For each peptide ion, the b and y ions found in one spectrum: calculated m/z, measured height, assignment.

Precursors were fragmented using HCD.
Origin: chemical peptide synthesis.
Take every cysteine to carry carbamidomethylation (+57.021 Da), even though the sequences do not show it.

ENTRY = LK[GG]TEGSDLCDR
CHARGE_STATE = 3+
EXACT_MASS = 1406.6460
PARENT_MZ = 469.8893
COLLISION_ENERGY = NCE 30
M/Z | rel. int. | label
----- | ----- | -----
175.119 | 170 | y1
225.592 | 40 | y3 2+
282.134 | 70 | y4 2+
290.146 | 180 | y2
293.663 | 20 | b4 2+
356.229 | 100 | b2
365.690 | 10 | b6 2+
423.204 | 20 | b7 2+
450.177 | 1000 | y3
457.277 | 60 | b3
563.261 | 430 | y4
586.320 | 50 | b4
643.341 | 80 | b5
678.288 | 280 | y5
730.373 | 40 | b6
765.320 | 40 | y6
822.341 | 80 | y7
845.400 | 180 | b7
1052.431 | 10 | y9
//

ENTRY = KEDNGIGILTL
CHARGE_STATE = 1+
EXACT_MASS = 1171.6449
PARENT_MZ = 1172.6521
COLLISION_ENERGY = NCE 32
M/Z | rel. int. | label
----- | ----- | -----
233.150 | 80 | y2
373.172 | 200 | b3
487.215 | 100 | b4
544.236 | 170 | b5
657.320 | 650 | b6
714.342 | 360 | b7
827.426 | 1000 | b8
940.510 | 720 | b9
1041.557 | 290 | b10
//

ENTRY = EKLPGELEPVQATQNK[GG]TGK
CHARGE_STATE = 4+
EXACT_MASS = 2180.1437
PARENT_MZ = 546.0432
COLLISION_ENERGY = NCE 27
M/Z | rel. int. | label
----- | ----- | -----
147.113 | 20 | y1
204.134 | 50 | y2
258.145 | 10 | b2
305.182 | 80 | y3
371.229 | 50 | b3
384.219 | 20 | b7 2+
395.214 | 10 | y6 2+
429.233 | 110 | y11 3+
448.740 | 30 | b8 2+
481.257 | 20 | y8 2+
497.266 | 30 | b9 2+
525.303 | 30 | b5
545.286 | 100 | y9 2+
547.320 | 40 | y4
594.820 | 40 | y10 2+
626.330 | 20 | b16 3+
643.347 | 1000 | y11 2+
646.348 | 20 | b12 2+
654.346 | 160 | b6
661.363 | 110 | y5
707.868 | 80 | y12 2+
764.410 | 20 | y13 2+
767.430 | 100 | b7
789.421 | 70 | y6
890.469 | 110 | y7
896.472 | 70 | b8
961.506 | 120 | y8
962.510 | 60 | y17 2+
1089.565 | 90 | y9
1188.633 | 20 | y10
//

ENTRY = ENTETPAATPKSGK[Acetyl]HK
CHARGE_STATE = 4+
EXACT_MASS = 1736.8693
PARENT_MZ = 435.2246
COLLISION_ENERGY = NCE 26
M/Z | rel. int. | label
----- | ----- | -----
147.113 | 50 | y1
244.093 | 50 | b2
275.164 | 10 | y7 3+
284.172 | 30 | y2
299.669 | 40 | y5 2+
308.847 | 30 | y8 3+
345.140 | 30 | b3
363.716 | 30 | y6 2+
388.556 | 1000 | y11 3+
412.243 | 510 | y7 2+
422.238 | 150 | y12 3+
454.277 | 10 | y3
462.767 | 250 | y8 2+
474.183 | 80 | b4
498.285 | 350 | y9 2+
511.299 | 20 | y4
533.804 | 460 | y10 2+
575.231 | 70 | b5
582.330 | 930 | y11 2+
598.331 | 130 | y5
632.854 | 180 | y12 2+
697.375 | 30 | y13 2+
726.426 | 20 | y6
823.478 | 150 | y7
924.526 | 10 | y8
995.563 | 10 | y9
//

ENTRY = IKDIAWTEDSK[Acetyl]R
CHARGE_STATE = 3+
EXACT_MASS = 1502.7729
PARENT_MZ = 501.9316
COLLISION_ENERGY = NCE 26
M/Z | rel. int. | label
----- | ----- | -----
175.119 | 110 | y1
216.632 | 30 | y3 2+
242.186 | 80 | b2
274.145 | 50 | y4 2+
338.667 | 50 | y5 2+
345.224 | 80 | y2
357.213 | 80 | b3
364.211 | 110 | b6 2+
389.190 | 260 | y6 2+
414.734 | 40 | b7 2+
432.257 | 320 | y3
470.297 | 60 | b4
482.230 | 70 | y7 2+
517.749 | 10 | y8 2+
541.334 | 220 | b5
547.283 | 1000 | y4
676.326 | 930 | y5
695.852 | 110 | y11 2+
727.414 | 290 | b6
777.374 | 550 | y6
828.461 | 120 | b7
963.453 | 20 | y7
//

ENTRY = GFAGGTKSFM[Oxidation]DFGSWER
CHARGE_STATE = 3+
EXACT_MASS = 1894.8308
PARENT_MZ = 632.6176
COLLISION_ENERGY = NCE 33
M/Z | rel. int. | label
----- | ----- | -----
175.119 | 240 | y1
205.097 | 1000 | b2
276.134 | 170 | b3
304.162 | 80 | y2
333.156 | 20 | b4
490.241 | 130 | y3
577.273 | 170 | y4
634.294 | 770 | y5
703.314 | 180 | y11 2+
703.806 | 110 | b14 2+
753.838 | 80 | y12 2+
781.363 | 560 | y6
782.348 | 300 | y13 2+
810.859 | 400 | y14 2+
846.378 | 550 | y15 2+
853.420 | 20 | b9
896.390 | 390 | y7
1043.425 | 140 | y8
1115.483 | 40 | b11
1190.494 | 150 | y9
1277.526 | 270 | y10
//

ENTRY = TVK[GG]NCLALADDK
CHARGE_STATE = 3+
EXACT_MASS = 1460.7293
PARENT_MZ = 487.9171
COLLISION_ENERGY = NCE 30
M/Z | rel. int. | label
----- | ----- | -----
147.113 | 100 | y1
201.123 | 220 | b2
262.140 | 330 | y2
279.156 | 20 | b4 2+
281.148 | 40 | y5 2+
359.171 | 80 | b5 2+
373.208 | 40 | y7 2+
377.167 | 210 | y3
415.713 | 30 | b6 2+
443.261 | 40 | b3
448.204 | 460 | y4
451.232 | 10 | b7 2+
557.304 | 40 | b4
561.288 | 600 | y5
631.314 | 120 | y10 2+
632.325 | 1000 | y6
680.848 | 10 | y11 2+
717.335 | 140 | b5
745.409 | 90 | y7
830.419 | 40 | b6
901.456 | 50 | b7
905.440 | 40 | y8
1019.483 | 30 | y9
//

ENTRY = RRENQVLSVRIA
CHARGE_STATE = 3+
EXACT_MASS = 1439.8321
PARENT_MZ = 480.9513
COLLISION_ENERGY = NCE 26
M/Z | rel. int. | label
----- | ----- | -----
203.139 | 90 | y2
221.630 | 300 | b3 2+
278.651 | 320 | b4 2+
329.716 | 40 | y6 2+
342.680 | 240 | b5 2+
359.240 | 40 | y3
392.215 | 190 | b6 2+
448.757 | 170 | b7 2+
458.309 | 100 | y4
492.273 | 350 | b8 2+
541.807 | 150 | b9 2+
545.341 | 660 | y5
556.295 | 70 | b4
658.425 | 1000 | y6
757.493 | 250 | y7
885.552 | 70 | y8
999.595 | 140 | y9
//

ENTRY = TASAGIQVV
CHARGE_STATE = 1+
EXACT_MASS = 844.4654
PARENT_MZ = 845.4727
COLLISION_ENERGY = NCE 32
M/Z | rel. int. | label
----- | ----- | -----
118.086 | 358 | y1
173.092 | 239 | b2
260.124 | 224 | b3
331.161 | 90 | b4
345.213 | 448 | y3
388.183 | 1000 | b5
501.267 | 806 | b6
629.325 | 567 | b7
673.388 | 60 | y7
728.394 | 254 | b8
//

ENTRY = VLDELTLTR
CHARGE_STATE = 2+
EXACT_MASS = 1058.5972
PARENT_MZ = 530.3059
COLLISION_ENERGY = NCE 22
M/Z | rel. int. | label
----- | ----- | -----
175.119 | 20 | y1
213.160 | 440 | b2
276.167 | 50 | y2
328.187 | 100 | b3
389.251 | 70 | y3
424.230 | 20 | y7 2+
457.229 | 90 | b4
480.772 | 70 | y8 2+
490.298 | 240 | y4
570.313 | 70 | b5
603.382 | 160 | y5
671.361 | 20 | b6
732.425 | 120 | y6
847.452 | 1000 | y7
960.536 | 100 | y8
//

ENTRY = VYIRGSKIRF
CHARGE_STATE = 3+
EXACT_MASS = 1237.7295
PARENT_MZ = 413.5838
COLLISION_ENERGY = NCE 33
M/Z | rel. int. | label
----- | ----- | -----
166.086 | 80 | y1
322.187 | 10 | y2
432.264 | 40 | y7 2+
435.271 | 30 | y3
488.806 | 470 | y8 2+
570.338 | 1000 | y9 2+
707.420 | 60 | y6
//

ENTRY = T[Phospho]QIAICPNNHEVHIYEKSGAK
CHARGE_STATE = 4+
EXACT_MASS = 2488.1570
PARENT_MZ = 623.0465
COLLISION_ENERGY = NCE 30
M/Z | rel. int. | label
----- | ----- | -----
147.113 | 90 | y1
218.150 | 20 | y2
275.171 | 30 | y3
310.080 | 20 | b2
362.203 | 60 | y4
391.706 | 30 | y7 2+
423.164 | 30 | b3
448.248 | 120 | y8 2+
466.577 | 30 | y12 3+
490.298 | 50 | y5
504.592 | 20 | y13 3+
516.777 | 50 | y9 2+
566.311 | 100 | y10 2+
574.957 | 180 | y15 3+
619.341 | 120 | y6
628.300 | 590 | y16 3+
665.995 | 270 | y17 3+
689.674 | 610 | y18 3+
699.362 | 100 | y12 2+
727.369 | 340 | y19 3+
756.384 | 100 | y13 2+
782.404 | 270 | y7
813.405 | 50 | y14 2+
861.932 | 1000 | y15 2+
895.488 | 60 | y8
941.947 | 400 | y16 2+
998.489 | 120 | y17 2+
1032.547 | 60 | y9
1034.007 | 80 | y18 2+
//

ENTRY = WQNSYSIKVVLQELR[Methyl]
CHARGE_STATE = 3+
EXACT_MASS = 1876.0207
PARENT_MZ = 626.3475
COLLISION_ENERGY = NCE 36
M/Z | rel. int. | label
----- | ----- | -----
189.135 | 260 | y1
302.219 | 400 | y2
315.145 | 120 | b2
336.706 | 10 | y5 2+
431.261 | 140 | y3
499.821 | 150 | y8 2+
556.364 | 20 | y9 2+
559.320 | 380 | y4
599.880 | 70 | y10 2+
672.404 | 720 | y5
681.411 | 100 | y11 2+
724.927 | 100 | y12 2+
771.472 | 1000 | y6
781.949 | 200 | y13 2+
845.978 | 70 | y14 2+
870.541 | 970 | y7
998.636 | 650 | y8
1111.720 | 150 | y9
1198.752 | 220 | y10
1361.815 | 20 | y11
//